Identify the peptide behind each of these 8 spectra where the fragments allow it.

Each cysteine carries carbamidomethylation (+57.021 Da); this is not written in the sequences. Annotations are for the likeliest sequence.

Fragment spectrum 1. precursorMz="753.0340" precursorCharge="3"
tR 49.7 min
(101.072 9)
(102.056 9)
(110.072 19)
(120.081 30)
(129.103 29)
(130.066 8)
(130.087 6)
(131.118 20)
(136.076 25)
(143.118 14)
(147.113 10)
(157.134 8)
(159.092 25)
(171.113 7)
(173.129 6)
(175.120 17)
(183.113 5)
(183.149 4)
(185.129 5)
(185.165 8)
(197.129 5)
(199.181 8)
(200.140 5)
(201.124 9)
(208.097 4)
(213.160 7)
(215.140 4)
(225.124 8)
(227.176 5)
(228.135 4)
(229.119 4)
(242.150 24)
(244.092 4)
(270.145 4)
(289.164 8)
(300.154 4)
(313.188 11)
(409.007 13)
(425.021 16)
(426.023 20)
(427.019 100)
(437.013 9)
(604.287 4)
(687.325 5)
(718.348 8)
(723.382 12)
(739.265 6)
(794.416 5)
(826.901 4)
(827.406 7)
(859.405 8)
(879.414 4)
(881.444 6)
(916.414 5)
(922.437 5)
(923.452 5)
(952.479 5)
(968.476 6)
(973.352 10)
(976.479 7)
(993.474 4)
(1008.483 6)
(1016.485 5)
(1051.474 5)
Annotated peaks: 175.120 = y1 +R, 289.164 = y2 +N, 604.287 = y4 +WE, 879.414 = y6 +KM[Oxidation], 1016.485 = y7 +H, 916.414 = y14²⁺, 1008.483 = y16²⁺ +AL, 242.150 = b2 +LQ, 313.188 = b3 +A, 827.406 = b14²⁺, 687.325 = y5-CH4SO, 952.479 = y7-CH4SO, 976.479 = y16-CH4SO²⁺, 225.124 = b2-NH3, 300.154 = int. ALD, 101.072 = imm(Q), 102.056 = imm(E), 110.072 = imm(H), 159.092 = imm(W)
Peptide candidates:
1. LQALDTGWNELHKM[Oxidation]WENR (prob. 0.90)
PTMs: oxidation on M14
Intensity explained: 27%
Protein match: Spectrin beta chain, non-erythrocytic 1 (SPTBN1, Q01082)
Stretches of unproven order: L1-Q2, D5-L11, K13-M14, W15-E16

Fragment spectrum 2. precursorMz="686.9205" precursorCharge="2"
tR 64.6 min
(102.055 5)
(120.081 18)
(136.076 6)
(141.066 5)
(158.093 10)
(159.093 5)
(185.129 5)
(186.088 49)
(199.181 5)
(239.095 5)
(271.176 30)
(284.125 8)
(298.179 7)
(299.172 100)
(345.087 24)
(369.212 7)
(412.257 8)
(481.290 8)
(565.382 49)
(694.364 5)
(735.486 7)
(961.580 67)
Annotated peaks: 961.580 = y8, 481.290 = y8²⁺, 299.172 = b3 +IGQ, 412.257 = b4 +I, 271.176 = a3, 158.093 = int. GQ-CO, 186.088 = int. GQ
Peptide candidates:
1. IGQILLTKACKK (prob. 0.60)
2. none of these (prob. 0.40)

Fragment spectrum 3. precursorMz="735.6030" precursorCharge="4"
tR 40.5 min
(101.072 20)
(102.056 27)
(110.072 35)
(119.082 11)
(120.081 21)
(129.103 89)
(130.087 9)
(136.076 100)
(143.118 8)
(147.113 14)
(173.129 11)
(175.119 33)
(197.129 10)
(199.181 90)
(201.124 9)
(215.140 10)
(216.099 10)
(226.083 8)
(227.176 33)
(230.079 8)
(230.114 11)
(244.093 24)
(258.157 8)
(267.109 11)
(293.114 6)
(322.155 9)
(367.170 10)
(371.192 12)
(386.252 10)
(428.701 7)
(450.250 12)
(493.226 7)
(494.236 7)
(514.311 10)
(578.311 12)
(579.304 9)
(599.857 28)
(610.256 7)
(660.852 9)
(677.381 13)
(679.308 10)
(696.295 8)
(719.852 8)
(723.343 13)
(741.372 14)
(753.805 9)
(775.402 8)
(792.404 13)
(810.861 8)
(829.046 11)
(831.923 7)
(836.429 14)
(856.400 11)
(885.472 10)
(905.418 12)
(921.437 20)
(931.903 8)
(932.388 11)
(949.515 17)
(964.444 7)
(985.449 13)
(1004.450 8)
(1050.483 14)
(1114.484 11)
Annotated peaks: 175.119 = y1 +R, 322.155 = y2 +M[Oxidation], 450.250 = y3 +K, 578.311 = y4 +Q, 741.372 = y5 +Y, 371.192 = y5²⁺, 856.400 = y6 +D, 428.701 = y6²⁺, 985.449 = y7 +E, 493.226 = y7²⁺, 1114.484 = y8 +E, 696.295 = y10²⁺ +NY, 753.805 = y11²⁺ +D, 931.903 = y14²⁺ +NEI, 227.176 = b2 +LL, 836.429 = b7, 949.515 = b8 +I, 660.852 = b11²⁺ +KNE, 831.923 = b14²⁺ +IDN, 258.157 = y2-CH4SO, 386.252 = y3-CH4SO, 514.311 = y4-CH4SO, 792.404 = y6-CH4SO, 1050.483 = y8-CH4SO, 199.181 = a2, 197.129 = int. LT-H2O, 215.140 = int. LT, 216.099 = int. EN-CO, 226.083 = int. EN-H2O, 230.079 = int. DN, 230.114 = int. TQ, 244.093 = int. EN, 267.109 = int. HE, 293.114 = int. YE, 367.170 = int. TQH, 494.236 = int. HENI, 101.072 = imm(Q), 102.056 = imm(E), 110.072 = imm(H), 136.076 = imm(Y)
Peptide candidates:
1. LLTQHENIKNEIDNYEEDYQKM[Oxidation]R (prob. 0.99)
PTMs: oxidation on M22
Intensity explained: 66%
Protein match: Spectrin beta chain, non-erythrocytic 1 (SPTBN1, Q01082)
Stretches of unproven order: T3-N7, N10-E11

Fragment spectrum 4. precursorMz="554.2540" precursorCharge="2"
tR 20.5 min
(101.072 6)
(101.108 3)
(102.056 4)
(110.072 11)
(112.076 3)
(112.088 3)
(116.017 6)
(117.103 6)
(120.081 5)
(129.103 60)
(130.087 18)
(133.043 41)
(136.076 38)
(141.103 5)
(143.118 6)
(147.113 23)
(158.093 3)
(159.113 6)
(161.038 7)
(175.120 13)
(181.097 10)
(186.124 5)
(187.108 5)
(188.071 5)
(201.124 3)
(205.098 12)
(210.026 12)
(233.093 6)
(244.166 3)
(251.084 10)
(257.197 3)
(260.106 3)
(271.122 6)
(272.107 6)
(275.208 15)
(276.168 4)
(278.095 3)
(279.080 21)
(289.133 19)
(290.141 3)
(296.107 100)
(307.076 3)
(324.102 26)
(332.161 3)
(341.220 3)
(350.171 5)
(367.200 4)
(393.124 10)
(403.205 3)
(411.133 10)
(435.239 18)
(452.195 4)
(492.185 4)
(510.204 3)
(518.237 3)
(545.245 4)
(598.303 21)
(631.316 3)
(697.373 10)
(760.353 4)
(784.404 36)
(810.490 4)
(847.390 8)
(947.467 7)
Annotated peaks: 147.113 = y1 +K, 275.208 = y2 +K, 435.239 = y3 +C, 598.303 = y4 +Y, 697.373 = y5 +V, 784.404 = y6 +S, 947.467 = y7 +Y, 324.102 = b2 +CY, 411.133 = b3 +S, 510.204 = b4 +V, 129.103 = y1-H2O, 130.087 = y1-NH3, 257.197 = y2-H2O, 393.124 = b3-H2O, 133.043 = a1, 296.107 = a2, 545.245 = prec-H2O²⁺, 159.113 = int. SV-CO, 187.108 = int. SV, 289.133 = int. CK, 332.161 = int. YSV-H2O, 350.171 = int. YSV, 452.195 = int. YCK, 101.108 = imm(K), 136.076 = imm(Y)
Peptide candidates:
1. CYSVYCKK (prob. 0.99)
PTMs: only the fixed ones
Intensity explained: 68%
Protein match: Hydroxymethylglutaryl-CoA synthase, cytoplasmic (HMGCS1, Q01581)
Stretches of unproven order: none

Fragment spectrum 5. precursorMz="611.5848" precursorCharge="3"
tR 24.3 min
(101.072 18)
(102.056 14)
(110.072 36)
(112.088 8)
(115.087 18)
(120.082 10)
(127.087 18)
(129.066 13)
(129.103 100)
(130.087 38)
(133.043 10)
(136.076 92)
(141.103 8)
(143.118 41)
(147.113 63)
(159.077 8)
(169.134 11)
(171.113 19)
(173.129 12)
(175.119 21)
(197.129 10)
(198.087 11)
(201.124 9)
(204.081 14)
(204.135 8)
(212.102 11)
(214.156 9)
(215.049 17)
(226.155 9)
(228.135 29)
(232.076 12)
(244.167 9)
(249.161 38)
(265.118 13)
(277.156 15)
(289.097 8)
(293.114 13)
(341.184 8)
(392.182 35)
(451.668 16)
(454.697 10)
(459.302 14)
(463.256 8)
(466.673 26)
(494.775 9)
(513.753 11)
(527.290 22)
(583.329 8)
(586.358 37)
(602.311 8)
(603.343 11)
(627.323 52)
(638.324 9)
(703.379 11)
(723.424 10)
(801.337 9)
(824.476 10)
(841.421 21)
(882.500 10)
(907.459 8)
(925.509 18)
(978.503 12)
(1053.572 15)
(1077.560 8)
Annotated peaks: 147.113 = y1 +K, 459.302 = y4 +GVR, 703.379 = y6 +ED, 801.337 = y14²⁺, 232.076 = b2 +AC, 289.097 = b3 +G, 129.103 = y1-H2O, 130.087 = y1-NH3, 204.081 = a2, 102.056 = imm(E), 112.088 = imm(R-NH3), 133.043 = imm(C(cam)), 136.076 = imm(Y)
Peptide candidates:
1. ACGADSYEM[Oxidation]EEDGVRK (prob. 0.90)
PTMs: oxidation on M9
Intensity explained: 33%
Protein match: Epidermal growth factor receptor (EGFR, P00533)
Stretches of unproven order: A1-C2, A4-E10, E11-D12, G13-R15

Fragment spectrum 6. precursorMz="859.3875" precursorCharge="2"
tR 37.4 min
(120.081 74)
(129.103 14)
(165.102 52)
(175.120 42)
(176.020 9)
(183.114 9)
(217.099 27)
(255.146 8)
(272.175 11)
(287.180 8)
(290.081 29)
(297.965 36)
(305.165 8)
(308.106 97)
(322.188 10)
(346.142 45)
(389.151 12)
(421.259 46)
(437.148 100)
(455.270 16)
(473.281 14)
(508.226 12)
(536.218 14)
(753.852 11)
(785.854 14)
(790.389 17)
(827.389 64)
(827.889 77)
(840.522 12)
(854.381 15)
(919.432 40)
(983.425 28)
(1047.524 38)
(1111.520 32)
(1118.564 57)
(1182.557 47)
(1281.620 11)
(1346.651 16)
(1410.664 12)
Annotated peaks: 175.120 = y1 +R, 322.188 = y2 +F, 421.259 = y3 +V, 854.381 = y7, 983.425 = y8 +E, 1111.520 = y9 +K, 1182.557 = y10 +A, 1281.620 = y11 +V, 1410.664 = y12 +E, 785.854 = y13²⁺ +C, 308.106 = b2 +FC, 437.148 = b3 +E, 536.218 = b4 +V, 305.165 = y2-NH3, 790.389 = y7-CH4SO, 919.432 = y8-CH4SO, 1047.524 = y9-CH4SO, 1118.564 = y10-CH4SO, 753.852 = y13-CH4SO²⁺, 508.226 = a4, 827.389 = prec-CH4SO²⁺, 290.081 = int. CE, 389.151 = int. CEV, 120.081 = imm(F), 827.889 = prec-CH4SO²⁺ isotope
Peptide candidates:
1. FCEVAKENGM[Oxidation]DVFR (prob. 0.99)
PTMs: oxidation on M10
Intensity explained: 77%
Protein match: Pyruvate carboxylase, mitochondrial (PC, P11498)
Stretches of unproven order: N8-D11

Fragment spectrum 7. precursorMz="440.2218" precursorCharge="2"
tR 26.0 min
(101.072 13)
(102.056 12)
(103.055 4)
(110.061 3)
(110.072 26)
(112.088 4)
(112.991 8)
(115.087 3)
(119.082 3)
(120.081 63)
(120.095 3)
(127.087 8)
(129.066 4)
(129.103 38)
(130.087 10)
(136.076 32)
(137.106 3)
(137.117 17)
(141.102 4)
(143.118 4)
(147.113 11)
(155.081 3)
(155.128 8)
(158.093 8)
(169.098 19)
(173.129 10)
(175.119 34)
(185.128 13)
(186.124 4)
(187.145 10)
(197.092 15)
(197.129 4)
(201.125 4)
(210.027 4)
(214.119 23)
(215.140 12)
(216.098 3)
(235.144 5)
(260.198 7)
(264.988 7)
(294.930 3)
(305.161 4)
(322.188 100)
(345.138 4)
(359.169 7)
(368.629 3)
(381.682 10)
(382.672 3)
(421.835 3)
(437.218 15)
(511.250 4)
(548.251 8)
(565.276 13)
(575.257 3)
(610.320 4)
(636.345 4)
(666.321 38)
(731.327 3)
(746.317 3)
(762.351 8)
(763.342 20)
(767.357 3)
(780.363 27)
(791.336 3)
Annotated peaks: 175.119 = y1 +R, 322.188 = y2 +F, 437.218 = y3 +D, 565.276 = y4 +Q, 666.321 = y5 +T, 780.363 = y6 +N, 214.119 = b2 +VN, 158.093 = y1-NH3, 305.161 = y2-NH3, 548.251 = y4-NH3, 762.351 = y6-H2O, 763.342 = y6-NH3, 381.682 = y6-H2O²⁺, 197.092 = b2-NH3, 186.124 = a2, 216.098 = int. NT, 345.138 = int. TQD, 101.072 = imm(Q), 112.088 = imm(R-NH3), 120.081 = imm(F)
Peptide candidates:
1. VNTQDFR (prob. 0.99)
PTMs: none
Intensity explained: 55%
Protein match: Tight junction protein 2 (TJP2, Q9UDY2)
Stretches of unproven order: none

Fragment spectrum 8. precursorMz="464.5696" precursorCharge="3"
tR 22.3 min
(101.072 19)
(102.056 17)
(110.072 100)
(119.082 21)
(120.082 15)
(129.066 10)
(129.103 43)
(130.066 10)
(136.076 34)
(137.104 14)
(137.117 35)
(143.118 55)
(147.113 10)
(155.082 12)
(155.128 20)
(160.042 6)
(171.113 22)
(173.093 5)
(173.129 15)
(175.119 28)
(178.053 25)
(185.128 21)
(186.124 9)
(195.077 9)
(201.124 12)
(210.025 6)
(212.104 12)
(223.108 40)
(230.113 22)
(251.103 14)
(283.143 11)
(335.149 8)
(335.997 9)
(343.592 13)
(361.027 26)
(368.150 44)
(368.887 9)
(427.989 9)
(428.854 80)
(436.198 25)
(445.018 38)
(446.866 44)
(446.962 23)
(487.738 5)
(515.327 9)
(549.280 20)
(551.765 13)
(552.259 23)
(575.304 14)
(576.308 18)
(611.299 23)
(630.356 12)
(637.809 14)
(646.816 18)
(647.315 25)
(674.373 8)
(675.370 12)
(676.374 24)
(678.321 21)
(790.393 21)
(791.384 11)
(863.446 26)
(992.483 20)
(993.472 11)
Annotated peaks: 175.119 = y1 +R, 335.149 = y2 +C, 436.198 = y3 +T, 549.280 = y4 +I, 678.321 = y5 +E, 863.446 = y7 +GK, 992.483 = y8 +E, 611.299 = y10²⁺ +TQ, 646.816 = y11²⁺ +A, 171.113 = b2 +VA, 487.738 = y8-H2O²⁺, 551.765 = y9-H2O²⁺, 552.259 = y9-NH3²⁺, 637.809 = y11-H2O²⁺, 143.118 = a2, 101.072 = imm(Q), 102.056 = imm(E), 647.315 = y11²⁺ isotope
Peptide candidates:
1. VATQEGKEITCR (prob. 0.99)
PTMs: only the fixed ones
Intensity explained: 28%
Protein match: Gamma-glutamylcyclotransferase (GGCT, O75223)
Stretches of unproven order: T3-Q4, G6-K7

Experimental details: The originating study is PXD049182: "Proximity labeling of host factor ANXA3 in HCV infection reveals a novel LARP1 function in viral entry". Conditions of this sample: organism: Homo sapiens; hepatitis C virus; strain: Huh7.5; material: cell lysate streptavidin pull-down; extract: biotinylated proteins, streptavidin enrichment, in-gel trypsin digest. The enzyme used for digestion was trypsin. Instrument = Q Exactive; fragmentation = HCD.